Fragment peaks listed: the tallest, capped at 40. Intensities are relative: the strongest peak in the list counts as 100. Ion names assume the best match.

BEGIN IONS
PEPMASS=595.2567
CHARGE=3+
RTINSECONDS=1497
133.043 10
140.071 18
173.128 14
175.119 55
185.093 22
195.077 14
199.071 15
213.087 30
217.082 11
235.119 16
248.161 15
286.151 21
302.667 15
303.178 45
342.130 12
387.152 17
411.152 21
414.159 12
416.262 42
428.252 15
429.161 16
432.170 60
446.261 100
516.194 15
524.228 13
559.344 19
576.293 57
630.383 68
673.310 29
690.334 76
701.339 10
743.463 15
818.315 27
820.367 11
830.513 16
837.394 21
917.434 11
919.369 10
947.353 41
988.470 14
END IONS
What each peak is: y(5) (690.334); b(3) (432.170); y(4) (576.293); y(1) (175.119); y(2) (303.178); y(3) (416.262); b(8) (947.353); y(5)-17 (673.310); b(7) (818.315); int(PS) (185.093); y(2)-17 (286.151); int(PSSD) (387.152); int(HP) (235.119); int(PSSDE) (516.194); b(3)-18 (414.159); immonium C(cam) (133.043)
Potential peptides:
1. MYHPSSDEFNC(cam)IQR [99%]
Modified residues: carbamidomethylation on C11
Molecular formula: C75H110N22O25S2
Calculated monoisotopic mass: 1782.7454 Da
Precursor error: +1.6 ppm
Bonds covered: 8 of 13
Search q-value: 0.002
Protein's organism: Echinococcus multilocularis
Cleavage: one end was not made by the enzyme
Stretches of unproven order: M1-H3, P4-D7

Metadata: This sample is of Echinococcus multilocularis origin. Conditions of this sample: material: metacestode vesicle tissue; method: nanoLC C18, Q Exactive, data-dependent label-free. The sample was digested using trypsin. Tandem mass spectra were obtained by HCD.